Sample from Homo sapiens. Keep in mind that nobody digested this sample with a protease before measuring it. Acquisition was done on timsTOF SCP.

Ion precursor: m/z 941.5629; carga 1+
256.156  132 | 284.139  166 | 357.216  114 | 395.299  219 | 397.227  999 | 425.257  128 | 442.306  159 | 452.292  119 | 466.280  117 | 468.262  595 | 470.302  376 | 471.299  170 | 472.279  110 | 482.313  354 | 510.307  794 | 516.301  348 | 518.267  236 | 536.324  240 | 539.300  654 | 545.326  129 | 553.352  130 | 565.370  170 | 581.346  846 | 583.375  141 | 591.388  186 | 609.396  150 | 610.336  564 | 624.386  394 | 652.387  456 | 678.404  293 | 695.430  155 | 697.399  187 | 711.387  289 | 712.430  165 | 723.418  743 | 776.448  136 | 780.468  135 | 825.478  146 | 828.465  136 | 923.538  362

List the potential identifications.
LPWLAAATV [99%]

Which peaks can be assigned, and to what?
397.227: b(3)
468.262: internal PWLA
482.313: a(4)
510.307: b(4)
539.300: internal PWLAA
545.326: y(6)
553.352: a(5)
581.346: b(5)
610.336: internal PWLAAA
624.386: a(6)
652.387: b(6)
695.430: a(7)
723.418: b(7)
828.465: y(8)
923.538: parent-H2O

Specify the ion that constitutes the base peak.
The ion b(3) accounts for m/z 397.227: the first 3 residues (LPW), charge 1+.

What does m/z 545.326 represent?
The ion at m/z 545.326 is y(6), corresponding to the last 6 residues (LAAATV), charge 1+.

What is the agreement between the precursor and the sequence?
By calculation the m/z is 941.5455, which means an error of +18.5 ppm.

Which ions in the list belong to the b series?
b3, b4, b5, b6 and b7.